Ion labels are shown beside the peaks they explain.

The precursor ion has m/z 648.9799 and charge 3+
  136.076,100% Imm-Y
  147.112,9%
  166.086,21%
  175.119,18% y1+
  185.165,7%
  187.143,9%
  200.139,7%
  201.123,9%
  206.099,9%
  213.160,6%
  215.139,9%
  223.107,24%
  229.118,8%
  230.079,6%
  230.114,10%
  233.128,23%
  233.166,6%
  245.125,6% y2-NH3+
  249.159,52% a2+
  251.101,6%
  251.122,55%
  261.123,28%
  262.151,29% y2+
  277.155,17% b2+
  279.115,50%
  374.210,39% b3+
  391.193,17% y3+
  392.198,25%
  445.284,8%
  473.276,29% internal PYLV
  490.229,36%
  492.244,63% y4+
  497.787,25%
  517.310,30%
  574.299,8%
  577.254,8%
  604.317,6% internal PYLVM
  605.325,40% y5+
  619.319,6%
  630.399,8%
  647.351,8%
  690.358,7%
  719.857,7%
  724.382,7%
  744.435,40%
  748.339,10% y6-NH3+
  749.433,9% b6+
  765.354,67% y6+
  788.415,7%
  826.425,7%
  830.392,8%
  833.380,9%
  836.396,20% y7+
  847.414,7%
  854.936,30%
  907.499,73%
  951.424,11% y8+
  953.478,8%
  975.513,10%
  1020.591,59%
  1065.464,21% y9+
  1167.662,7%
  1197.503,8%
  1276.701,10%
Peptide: IYPYLVMNDAC[Carbamidomethyl]LTESR
P(correct): 0.99
Formula: C85H133N21O27S2
Theoretical neutral mass: 1943.9121 Da
Explained intensity: 42%
Backbone bonds with an ion: 12 of 15
Protein: Transformation/transcription domain-associated protein (TRRAP, Q9Y4A5)
Observed mass: 1943.918 Da
Order not shown by the fragments: I1-Y2, Y4-V6

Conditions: Species: Homo sapiens. Conditions of this sample: material: peripheral blood mononuclear cell nuclear extract; treatment: none (nuclear proteome); extract: nuclear extract, FASP digest; method: label-free, SAX fractionation; fraction: SAX pH 5. The protein sample was treated with trypsin for digestion. Peptides were fragmented with HCD.